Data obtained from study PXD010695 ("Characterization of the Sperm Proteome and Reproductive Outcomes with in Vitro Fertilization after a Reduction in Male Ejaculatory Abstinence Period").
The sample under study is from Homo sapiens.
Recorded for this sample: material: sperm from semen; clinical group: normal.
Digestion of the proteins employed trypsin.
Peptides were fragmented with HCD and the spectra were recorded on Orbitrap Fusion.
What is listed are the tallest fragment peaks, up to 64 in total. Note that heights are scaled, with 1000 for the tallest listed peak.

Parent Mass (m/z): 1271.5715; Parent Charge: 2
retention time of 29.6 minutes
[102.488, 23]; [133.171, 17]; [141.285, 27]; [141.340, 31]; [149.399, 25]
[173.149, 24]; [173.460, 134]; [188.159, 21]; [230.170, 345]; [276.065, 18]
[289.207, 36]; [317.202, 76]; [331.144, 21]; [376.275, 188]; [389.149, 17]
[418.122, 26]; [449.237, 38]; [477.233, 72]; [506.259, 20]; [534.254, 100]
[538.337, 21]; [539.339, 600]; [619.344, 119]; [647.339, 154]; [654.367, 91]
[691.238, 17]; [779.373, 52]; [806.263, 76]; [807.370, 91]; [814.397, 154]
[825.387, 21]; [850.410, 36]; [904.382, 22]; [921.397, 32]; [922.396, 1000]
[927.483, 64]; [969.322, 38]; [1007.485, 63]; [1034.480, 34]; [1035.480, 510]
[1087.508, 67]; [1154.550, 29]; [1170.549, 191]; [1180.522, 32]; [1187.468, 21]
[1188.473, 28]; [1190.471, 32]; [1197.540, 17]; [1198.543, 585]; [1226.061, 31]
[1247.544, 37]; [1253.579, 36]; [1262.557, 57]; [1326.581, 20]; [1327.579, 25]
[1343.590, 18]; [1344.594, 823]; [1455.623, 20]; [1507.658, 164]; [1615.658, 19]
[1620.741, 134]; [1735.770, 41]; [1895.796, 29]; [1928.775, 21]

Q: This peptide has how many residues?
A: The peptide has 16 residues.

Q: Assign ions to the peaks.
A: 230.170 intact tag, 276.065 C[Carbamidomethyl]D internal, 289.207 a1+, 317.202 b1+, 331.144 C[Carbamidomethyl]GL internal, 376.275 y1+, 389.149 LC[Carbamidomethyl]D internal, 418.122 PC[Carbamidomethyl]C[Carbamidomethyl] internal, 449.237 a2+, 477.233 b2+, 506.259 a3+, 534.254 b3+, 539.339 y2+, 619.344 a4+, 647.339 b4+, 654.367 y3+, 691.238 PC[Carbamidomethyl]C[Carbamidomethyl]LC[Carbamidomethyl] internal, 779.373 a5+, 806.263 PC[Carbamidomethyl]C[Carbamidomethyl]LC[Carbamidomethyl]D internal, 807.370 b5+, 814.397 y4+, 904.382 b6-H2O+, 922.396 b6+, 927.483 y5+, 1007.485 a7+, 1035.480 b7+, 1087.508 y6+, 1170.549 a8+, 1180.522 b8-H2O+, 1198.543 b8+, 1247.544 y7+, 1262.557 p-H2O++, 1326.581 y8-H2O+, 1327.579 y8-NH3+, 1344.594 y8+, 1455.623 b10+, 1507.658 y9+, 1615.658 b11+, 1620.741 y10+, 1735.770 y11+, 1895.796 y12+

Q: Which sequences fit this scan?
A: [TMT6plex]-SC[Carbamidomethyl]GLC[Carbamidomethyl]DLYPC[Carbamidomethyl]C[Carbamidomethyl]LC[Carbamidomethyl]DYK[TMT6plex] - near certain